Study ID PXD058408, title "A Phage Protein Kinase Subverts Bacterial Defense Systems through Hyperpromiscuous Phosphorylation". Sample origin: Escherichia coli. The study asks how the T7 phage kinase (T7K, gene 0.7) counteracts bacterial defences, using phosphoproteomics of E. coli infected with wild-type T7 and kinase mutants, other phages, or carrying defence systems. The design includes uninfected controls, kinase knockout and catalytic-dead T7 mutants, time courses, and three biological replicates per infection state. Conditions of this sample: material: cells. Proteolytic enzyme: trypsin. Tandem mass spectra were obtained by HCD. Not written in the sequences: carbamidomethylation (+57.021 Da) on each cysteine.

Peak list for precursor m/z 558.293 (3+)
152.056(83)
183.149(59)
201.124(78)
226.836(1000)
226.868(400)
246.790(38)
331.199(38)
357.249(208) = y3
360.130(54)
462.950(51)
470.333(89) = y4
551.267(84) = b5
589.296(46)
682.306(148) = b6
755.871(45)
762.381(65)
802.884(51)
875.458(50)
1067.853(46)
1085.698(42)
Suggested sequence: KGMFSMMNYLLPLK [90%]
Chemical formula: C77H125N17O18S3
Calculated monoisotopic mass: 1671.8551 Da
Matched intensity: 20%
Bond coverage: 4 of 13
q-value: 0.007
From protein: Phosphoenolpyruvate carboxykinase (ATP) (pckA, Q8X733)
Protein positions: 213-226
Observed mass: 1671.857 Da